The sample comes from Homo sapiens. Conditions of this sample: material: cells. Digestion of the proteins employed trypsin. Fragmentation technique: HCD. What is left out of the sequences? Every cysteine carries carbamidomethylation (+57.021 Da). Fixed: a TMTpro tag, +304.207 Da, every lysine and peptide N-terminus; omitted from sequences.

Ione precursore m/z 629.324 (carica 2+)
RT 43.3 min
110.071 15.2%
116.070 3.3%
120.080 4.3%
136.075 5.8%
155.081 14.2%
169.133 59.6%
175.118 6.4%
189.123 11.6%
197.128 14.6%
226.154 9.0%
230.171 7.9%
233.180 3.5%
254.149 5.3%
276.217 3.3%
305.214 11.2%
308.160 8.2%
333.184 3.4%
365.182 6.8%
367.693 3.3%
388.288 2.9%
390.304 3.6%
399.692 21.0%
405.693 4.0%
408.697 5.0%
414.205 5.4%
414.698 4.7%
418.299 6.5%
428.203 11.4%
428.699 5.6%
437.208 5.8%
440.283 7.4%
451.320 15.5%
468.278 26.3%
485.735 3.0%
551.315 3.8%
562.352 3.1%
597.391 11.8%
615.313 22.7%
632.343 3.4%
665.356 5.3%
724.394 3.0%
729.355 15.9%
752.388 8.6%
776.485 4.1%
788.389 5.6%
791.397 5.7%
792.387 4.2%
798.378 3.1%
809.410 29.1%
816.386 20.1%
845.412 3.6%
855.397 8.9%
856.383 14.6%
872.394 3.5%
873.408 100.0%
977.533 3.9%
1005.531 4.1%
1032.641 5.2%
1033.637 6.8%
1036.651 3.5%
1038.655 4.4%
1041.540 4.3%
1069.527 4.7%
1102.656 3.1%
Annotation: 189.123 y2 +VA, 468.278 b1 +Y, 615.313 b2 +M[Oxidation], 729.355 b3 +N, 816.386 b4 +S, 873.408 b5 +G, 1069.527 b7 +PV, 551.315 b2-CH4SO, 665.356 b3-CH4SO, 752.388 b4-CH4SO, 798.378 b4-H2O, 809.410 b5-CH4SO, 855.397 b5-H2O, 856.383 b5-NH3, 1005.531 b7-CH4SO, 440.283 a1, 788.389 a4, 845.412 a5, 1041.540 a7, 254.149 internal GPV, 136.075 imm Y, 305.214 tag ion
Sequence: YM[Oxidation]NSGPVVA, near certain, 99%
Modified residues: oxidation on M2
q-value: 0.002
Neutral mass: 1256.633 Da
Residues the ladder does not order: P6-V7, V8-A9